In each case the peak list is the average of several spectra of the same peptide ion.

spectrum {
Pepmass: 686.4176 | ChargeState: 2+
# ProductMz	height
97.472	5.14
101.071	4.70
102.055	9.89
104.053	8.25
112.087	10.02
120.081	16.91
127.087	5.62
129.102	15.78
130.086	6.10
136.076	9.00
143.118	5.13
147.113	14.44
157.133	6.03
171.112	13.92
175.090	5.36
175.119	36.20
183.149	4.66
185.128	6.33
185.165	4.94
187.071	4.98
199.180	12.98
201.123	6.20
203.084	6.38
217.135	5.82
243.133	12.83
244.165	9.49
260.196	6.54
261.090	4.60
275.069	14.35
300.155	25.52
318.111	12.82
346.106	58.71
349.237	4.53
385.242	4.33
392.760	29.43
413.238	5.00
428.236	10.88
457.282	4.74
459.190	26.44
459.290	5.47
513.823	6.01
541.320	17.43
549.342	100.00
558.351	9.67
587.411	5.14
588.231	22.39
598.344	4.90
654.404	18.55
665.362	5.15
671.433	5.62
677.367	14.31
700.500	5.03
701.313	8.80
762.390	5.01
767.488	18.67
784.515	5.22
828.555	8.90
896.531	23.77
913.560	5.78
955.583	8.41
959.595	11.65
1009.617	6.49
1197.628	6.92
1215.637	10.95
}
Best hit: LGELMQITLLIK (0.90)
PTMs: none
Chemical formula: C63H114N14O17S
Theoretical neutral mass: 1370.8207 Da
Intensity explained: 19%
From protein: Uncharacterized protein YpeB (ypeB, P0AD40)
Location: 46-57
Explained peaks: 300.155 = b3 | 129.102 = y1-H2O | 147.113 = y1 | 171.112 = b2 | 959.595 = y8 | 102.055 = immonium E | 828.555 = y7 | 104.053 = immonium M | 260.196 = y2 | 130.086 = y1-NH3 | 587.411 = y5 | 143.118 = a2 | 700.500 = y6 | 413.238 = b4 | 101.071 = immonium Q | 385.242 = a4

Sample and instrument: Organism(s): Escherichia coli. Peptide fragmentation: HCD.